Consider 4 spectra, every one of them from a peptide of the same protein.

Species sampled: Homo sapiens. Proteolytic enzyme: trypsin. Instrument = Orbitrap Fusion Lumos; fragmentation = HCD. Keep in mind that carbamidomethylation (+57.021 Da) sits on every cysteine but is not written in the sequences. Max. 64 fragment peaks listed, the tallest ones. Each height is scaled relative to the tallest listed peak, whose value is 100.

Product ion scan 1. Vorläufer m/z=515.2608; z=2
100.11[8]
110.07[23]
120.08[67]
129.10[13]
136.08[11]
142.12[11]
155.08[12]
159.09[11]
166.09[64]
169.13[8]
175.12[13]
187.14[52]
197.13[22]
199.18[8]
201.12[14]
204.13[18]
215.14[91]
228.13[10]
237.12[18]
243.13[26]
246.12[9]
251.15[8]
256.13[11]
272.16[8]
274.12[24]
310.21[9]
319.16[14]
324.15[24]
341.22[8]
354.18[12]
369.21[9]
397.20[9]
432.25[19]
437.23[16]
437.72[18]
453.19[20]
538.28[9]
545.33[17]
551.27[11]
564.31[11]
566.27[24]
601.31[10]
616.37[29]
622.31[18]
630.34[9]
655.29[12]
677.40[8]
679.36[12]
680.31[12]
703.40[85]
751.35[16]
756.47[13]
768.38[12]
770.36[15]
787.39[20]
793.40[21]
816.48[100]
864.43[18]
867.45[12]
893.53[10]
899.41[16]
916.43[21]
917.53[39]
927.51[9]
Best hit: IEWHLNAF 99%
Fragment assignments:
100.11[8] = n/a
110.07[23] = immonium H
120.08[67] = immonium F
129.10[13] = n/a
136.08[11] = n/a
142.12[11] = n/a
155.08[12] = n/a
159.09[11] = immonium W
166.09[64] = y(1)+
169.13[8] = n/a
175.12[13] = n/a
187.14[52] = n/a
197.13[22] = n/a
199.18[8] = n/a
201.12[14] = n/a
204.13[18] = n/a
215.14[91] = a(2)+
228.13[10] = n/a
237.12[18] = y(2)+
243.13[26] = b(2)+
246.12[9] = n/a
251.15[8] = n/a
256.13[11] = n/a
272.16[8] = n/a
274.12[24] = n/a
310.21[9] = n/a
319.16[14] = n/a
324.15[24] = n/a
341.22[8] = n/a
354.18[12] = n/a
369.21[9] = n/a
397.20[9] = b(6)++
432.25[19] = n/a
437.23[16] = internal WHL
437.72[18] = n/a
453.19[20] = internal EWH
538.28[9] = a(4)+
545.33[17] = n/a
551.27[11] = internal WHLN
564.31[11] = n/a
566.27[24] = b(4)+
601.31[10] = y(5)+
616.37[29] = n/a
622.31[18] = n/a
630.34[9] = n/a
655.29[12] = n/a
677.40[8] = n/a
679.36[12] = b(5)+
680.31[12] = n/a
703.40[85] = n/a
751.35[16] = n/a
756.47[13] = n/a
768.38[12] = n/a
770.36[15] = y(6)-NH3+
787.39[20] = y(6)+
793.40[21] = b(6)+
816.48[100] = n/a
864.43[18] = b(7)+
867.45[12] = n/a
893.53[10] = n/a
899.41[16] = y(7)-NH3+
916.43[21] = y(7)+
917.53[39] = n/a
927.51[9] = n/a

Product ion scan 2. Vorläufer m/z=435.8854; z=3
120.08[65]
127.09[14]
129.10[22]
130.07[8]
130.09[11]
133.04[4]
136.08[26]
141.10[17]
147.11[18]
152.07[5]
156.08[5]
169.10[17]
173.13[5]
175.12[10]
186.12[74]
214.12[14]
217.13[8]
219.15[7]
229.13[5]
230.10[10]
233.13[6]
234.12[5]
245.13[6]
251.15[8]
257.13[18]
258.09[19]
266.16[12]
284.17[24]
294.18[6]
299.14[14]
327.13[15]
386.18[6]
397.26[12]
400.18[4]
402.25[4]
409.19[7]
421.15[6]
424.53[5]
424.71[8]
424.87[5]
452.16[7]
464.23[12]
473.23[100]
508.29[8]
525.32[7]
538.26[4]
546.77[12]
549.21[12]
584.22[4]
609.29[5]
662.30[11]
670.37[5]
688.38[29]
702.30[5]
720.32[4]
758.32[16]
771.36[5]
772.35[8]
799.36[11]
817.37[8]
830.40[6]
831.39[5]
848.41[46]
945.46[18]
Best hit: NVFPCYQLHK 99%
Fragment assignments:
120.08[65] = immonium F
127.09[14] = n/a
129.10[22] = y(1)-H2O+
130.07[8] = n/a
130.09[11] = y(1)-NH3+
133.04[4] = immonium C(cam)
136.08[26] = immonium Y
141.10[17] = n/a
147.11[18] = y(1)+
152.07[5] = n/a
156.08[5] = n/a
169.10[17] = n/a
173.13[5] = n/a
175.12[10] = n/a
186.12[74] = a(2)+
214.12[14] = b(2)+
217.13[8] = internal FP-CO
219.15[7] = n/a
229.13[5] = n/a
230.10[10] = internal PC-CO
233.13[6] = n/a
234.12[5] = n/a
245.13[6] = internal FP
251.15[8] = internal LH
257.13[18] = n/a
258.09[19] = internal PC
266.16[12] = y(2)-H2O+
284.17[24] = y(2)+
294.18[6] = n/a
299.14[14] = n/a
327.13[15] = n/a
386.18[6] = n/a
397.26[12] = y(3)+
400.18[4] = n/a
402.25[4] = n/a
409.19[7] = n/a
421.15[6] = internal PCY
424.53[5] = n/a
424.71[8] = y(6)++
424.87[5] = n/a
452.16[7] = internal CYQ
464.23[12] = n/a
473.23[100] = y(7)++
508.29[8] = y(4)-NH3+
525.32[7] = y(4)+
538.26[4] = y(8)-NH3++
546.77[12] = y(8)++
549.21[12] = internal PCYQ
584.22[4] = n/a
609.29[5] = n/a
662.30[11] = internal PCYQL
670.37[5] = n/a
688.38[29] = y(5)+
702.30[5] = n/a
720.32[4] = n/a
758.32[16] = n/a
771.36[5] = n/a
772.35[8] = n/a
799.36[11] = internal PCYQLH
817.37[8] = n/a
830.40[6] = n/a
831.39[5] = n/a
848.41[46] = y(6)+
945.46[18] = y(7)+

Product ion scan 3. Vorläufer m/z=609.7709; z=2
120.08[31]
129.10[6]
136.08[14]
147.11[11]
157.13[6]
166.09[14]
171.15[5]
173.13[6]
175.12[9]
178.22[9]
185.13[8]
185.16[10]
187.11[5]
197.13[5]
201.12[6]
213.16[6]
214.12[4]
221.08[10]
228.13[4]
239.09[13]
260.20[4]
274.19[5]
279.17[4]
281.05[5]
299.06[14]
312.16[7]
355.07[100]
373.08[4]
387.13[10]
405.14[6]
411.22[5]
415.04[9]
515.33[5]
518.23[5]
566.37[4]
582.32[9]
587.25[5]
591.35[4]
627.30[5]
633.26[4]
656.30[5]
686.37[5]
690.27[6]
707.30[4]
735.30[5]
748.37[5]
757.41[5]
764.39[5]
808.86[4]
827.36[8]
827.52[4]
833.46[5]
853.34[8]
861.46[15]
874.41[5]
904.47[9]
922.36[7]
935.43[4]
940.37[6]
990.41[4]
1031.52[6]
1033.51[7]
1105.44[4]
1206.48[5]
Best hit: EM[Oxidation]QLDGYSIF 99%
Fragment assignments:
120.08[31] = immonium F
129.10[6] = n/a
136.08[14] = immonium Y
147.11[11] = n/a
157.13[6] = n/a
166.09[14] = y(1)+
171.15[5] = n/a
173.13[6] = n/a
175.12[9] = n/a
178.22[9] = n/a
185.13[8] = n/a
185.16[10] = n/a
187.11[5] = n/a
197.13[5] = n/a
201.12[6] = n/a
213.16[6] = n/a
214.12[4] = n/a
221.08[10] = n/a
228.13[4] = n/a
239.09[13] = n/a
260.20[4] = n/a
274.19[5] = n/a
279.17[4] = y(2)+
281.05[5] = n/a
299.06[14] = n/a
312.16[7] = n/a
355.07[100] = n/a
373.08[4] = n/a
387.13[10] = b(3)-H2O+
405.14[6] = b(3)+
411.22[5] = n/a
415.04[9] = n/a
515.33[5] = n/a
518.23[5] = b(4)+
566.37[4] = n/a
582.32[9] = n/a
587.25[5] = n/a
591.35[4] = n/a
627.30[5] = n/a
633.26[4] = b(5)+
656.30[5] = n/a
686.37[5] = n/a
690.27[6] = b(6)+
707.30[4] = n/a
735.30[5] = n/a
748.37[5] = n/a
757.41[5] = n/a
764.39[5] = n/a
808.86[4] = n/a
827.36[8] = n/a
827.52[4] = n/a
833.46[5] = n/a
853.34[8] = b(7)+
861.46[15] = n/a
874.41[5] = n/a
904.47[9] = n/a
922.36[7] = b(8)-H2O+
935.43[4] = n/a
940.37[6] = b(8)+
990.41[4] = n/a
1031.52[6] = n/a
1033.51[7] = n/a
1105.44[4] = n/a
1206.48[5] = n/a

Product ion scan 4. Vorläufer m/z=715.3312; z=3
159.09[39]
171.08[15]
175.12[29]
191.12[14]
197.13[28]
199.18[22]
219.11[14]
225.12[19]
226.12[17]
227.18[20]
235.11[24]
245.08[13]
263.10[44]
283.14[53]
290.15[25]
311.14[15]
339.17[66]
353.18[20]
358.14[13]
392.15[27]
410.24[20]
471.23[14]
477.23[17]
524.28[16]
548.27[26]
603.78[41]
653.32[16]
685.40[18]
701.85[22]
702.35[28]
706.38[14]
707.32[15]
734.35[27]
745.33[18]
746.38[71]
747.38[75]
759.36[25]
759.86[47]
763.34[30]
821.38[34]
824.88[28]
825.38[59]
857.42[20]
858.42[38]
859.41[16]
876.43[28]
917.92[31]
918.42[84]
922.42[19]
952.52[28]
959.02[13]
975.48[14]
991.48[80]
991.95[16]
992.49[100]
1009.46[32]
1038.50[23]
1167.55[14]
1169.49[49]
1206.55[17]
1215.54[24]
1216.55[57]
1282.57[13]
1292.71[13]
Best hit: QLQMFDIVCSTSWANTDK 99%
Fragment assignments:
159.09[39] = immonium W
171.08[15] = n/a
175.12[29] = n/a
191.12[14] = n/a
197.13[28] = n/a
199.18[22] = n/a
219.11[14] = n/a
225.12[19] = b(2)-NH3+
226.12[17] = n/a
227.18[20] = n/a
235.11[24] = n/a
245.08[13] = n/a
263.10[44] = n/a
283.14[53] = n/a
290.15[25] = n/a
311.14[15] = n/a
339.17[66] = n/a
353.18[20] = b(3)-NH3+
358.14[13] = n/a
392.15[27] = n/a
410.24[20] = n/a
471.23[14] = n/a
477.23[17] = y(4)+
524.28[16] = n/a
548.27[26] = y(5)+
603.78[41] = n/a
653.32[16] = n/a
685.40[18] = n/a
701.85[22] = n/a
702.35[28] = n/a
706.38[14] = n/a
707.32[15] = n/a
734.35[27] = y(6)+
745.33[18] = b(6)-H2O+
746.38[71] = n/a
747.38[75] = n/a
759.36[25] = n/a
759.86[47] = n/a
763.34[30] = b(6)+
821.38[34] = y(7)+
824.88[28] = n/a
825.38[59] = n/a
857.42[20] = n/a
858.42[38] = b(7)-H2O+
859.41[16] = b(7)-NH3+
876.43[28] = b(7)+
917.92[31] = n/a
918.42[84] = n/a
922.42[19] = y(8)+
952.52[28] = n/a
959.02[13] = n/a
975.48[14] = n/a
991.48[80] = n/a
991.95[16] = n/a
992.49[100] = n/a
1009.46[32] = y(9)+
1038.50[23] = n/a
1167.55[14] = n/a
1169.49[49] = y(10)+
1206.55[17] = n/a
1215.54[24] = n/a
1216.55[57] = n/a
1282.57[13] = n/a
1292.71[13] = n/a

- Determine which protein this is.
  Collagen alpha-1(XIV) chain (COL14A1, Q05707).